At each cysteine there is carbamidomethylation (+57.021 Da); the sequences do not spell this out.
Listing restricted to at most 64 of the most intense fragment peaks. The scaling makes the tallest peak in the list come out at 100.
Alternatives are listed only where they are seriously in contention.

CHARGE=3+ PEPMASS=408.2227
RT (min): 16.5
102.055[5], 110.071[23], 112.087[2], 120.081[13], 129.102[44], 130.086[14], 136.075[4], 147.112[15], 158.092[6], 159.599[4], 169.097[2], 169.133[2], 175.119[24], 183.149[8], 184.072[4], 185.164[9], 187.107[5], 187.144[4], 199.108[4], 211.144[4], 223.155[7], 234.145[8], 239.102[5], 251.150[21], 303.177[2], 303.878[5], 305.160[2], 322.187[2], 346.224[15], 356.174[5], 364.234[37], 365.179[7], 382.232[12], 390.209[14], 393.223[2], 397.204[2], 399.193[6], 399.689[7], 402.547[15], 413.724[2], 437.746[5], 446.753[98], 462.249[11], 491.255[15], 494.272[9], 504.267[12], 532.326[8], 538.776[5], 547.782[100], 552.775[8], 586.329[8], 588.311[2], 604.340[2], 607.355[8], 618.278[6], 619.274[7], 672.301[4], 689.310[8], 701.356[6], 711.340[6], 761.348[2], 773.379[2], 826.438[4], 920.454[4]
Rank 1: KSDERLTAFR
How sure: 0.99
PTMs: none
Precursor mass error: -0.3 ppm
Explained intensity: 45%
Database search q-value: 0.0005
Protein match: NADH dehydrogenase [ubiquinone] 1 beta subcomplex subunit 1 (NDUFB1, O75438)
Stretches of unproven order: none
Fragment annotation: 547.78 = y9++, 446.75 = y7++, 175.12 = y1, 402.55 = parent-NH3+++, 120.08 = imm. F, 504.27 = y8++, 382.23 = y6++, 494.27 = y4, 607.36 = y5, 158.09 = y1-NH3, 102.06 = imm. E, 538.78 = y9-H2O++, 437.75 = y7-H2O++, 199.11 = b2-NH3, 393.22 = y3, 322.19 = y2, 305.16 = y2-NH3, 112.09 = imm. R-NH3

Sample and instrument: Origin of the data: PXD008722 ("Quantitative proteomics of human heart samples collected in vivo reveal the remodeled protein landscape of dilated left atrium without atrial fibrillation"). In terms of species, the sample is from Homo sapiens. The protein sample was treated with trypsin for digestion. Mass spectrometer: Q Exactive. Fragmentation method: HCD.